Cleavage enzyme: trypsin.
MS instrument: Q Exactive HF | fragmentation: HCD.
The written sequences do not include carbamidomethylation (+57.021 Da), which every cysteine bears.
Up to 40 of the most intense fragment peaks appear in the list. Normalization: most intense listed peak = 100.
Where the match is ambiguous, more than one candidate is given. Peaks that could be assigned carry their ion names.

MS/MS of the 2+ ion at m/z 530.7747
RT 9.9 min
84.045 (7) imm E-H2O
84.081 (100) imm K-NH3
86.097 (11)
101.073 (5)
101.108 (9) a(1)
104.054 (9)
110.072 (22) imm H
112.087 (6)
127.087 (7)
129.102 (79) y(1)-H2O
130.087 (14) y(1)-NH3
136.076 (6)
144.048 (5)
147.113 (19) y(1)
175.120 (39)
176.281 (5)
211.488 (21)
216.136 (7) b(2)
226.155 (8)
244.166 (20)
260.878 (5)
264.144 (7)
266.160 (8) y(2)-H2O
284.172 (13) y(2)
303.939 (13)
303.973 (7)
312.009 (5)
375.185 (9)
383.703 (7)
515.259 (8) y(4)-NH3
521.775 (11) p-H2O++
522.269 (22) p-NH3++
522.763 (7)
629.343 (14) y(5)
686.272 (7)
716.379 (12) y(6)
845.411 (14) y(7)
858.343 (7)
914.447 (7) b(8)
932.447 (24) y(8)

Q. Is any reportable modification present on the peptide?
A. No, there is none to report.

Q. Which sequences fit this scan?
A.
- KSESPFTHK - 0.99

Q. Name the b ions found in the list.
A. b2 and b8.

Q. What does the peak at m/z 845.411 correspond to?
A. The identity of the m/z 845.411 peak is y(7): the last 7 residues (ESPFTHK), charge 1+.

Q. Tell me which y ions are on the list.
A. y1, y2, y5, y6, y7 and y8.

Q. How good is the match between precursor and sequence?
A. Calculated m/z: 530.7747; error: -0.1 ppm.